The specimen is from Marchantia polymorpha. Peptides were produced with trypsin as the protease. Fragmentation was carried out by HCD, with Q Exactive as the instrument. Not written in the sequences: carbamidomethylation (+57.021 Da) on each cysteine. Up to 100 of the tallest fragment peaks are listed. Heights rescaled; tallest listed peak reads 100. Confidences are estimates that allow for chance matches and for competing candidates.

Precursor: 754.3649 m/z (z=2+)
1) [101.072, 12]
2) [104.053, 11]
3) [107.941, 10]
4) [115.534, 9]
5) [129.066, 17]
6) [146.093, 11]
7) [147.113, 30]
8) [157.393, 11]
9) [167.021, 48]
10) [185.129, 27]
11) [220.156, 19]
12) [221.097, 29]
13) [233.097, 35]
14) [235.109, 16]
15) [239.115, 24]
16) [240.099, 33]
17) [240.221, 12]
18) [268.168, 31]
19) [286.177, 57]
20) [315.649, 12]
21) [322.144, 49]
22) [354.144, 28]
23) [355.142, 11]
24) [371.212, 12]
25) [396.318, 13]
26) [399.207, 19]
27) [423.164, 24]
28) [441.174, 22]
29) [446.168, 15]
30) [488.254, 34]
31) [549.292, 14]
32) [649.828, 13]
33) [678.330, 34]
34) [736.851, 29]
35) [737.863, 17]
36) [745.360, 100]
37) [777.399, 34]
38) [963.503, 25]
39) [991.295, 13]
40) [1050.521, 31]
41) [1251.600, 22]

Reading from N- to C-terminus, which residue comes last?
K, lysine.

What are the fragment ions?
y1 = 147.11 | y5 = 549.29 | y6 = 678.33 | y7 = 777.40 | y9 = 963.50 | y10 = 1050.52 | y12 = 1251.60 | b2-H2O = 239.12 | b2-NH3 = 240.10 | b3-NH3 = 354.14 | b4-NH3 = 441.17 | a1 = 101.07 | precursor-H2O++ = 745.36 | internal SVV-H2O = 268.17 | internal SVV = 286.18

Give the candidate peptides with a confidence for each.
1. QQNSSSVVEESSVK	99%

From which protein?
DIS3-like exonuclease 2 (Mp_5g20950, A0AAF6BKK2), residues 448 to 461; number of other genes with the same peptide: 1.

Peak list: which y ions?
y1, y5, y6, y7, y9, y10 and y12.

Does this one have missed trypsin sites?
There are none.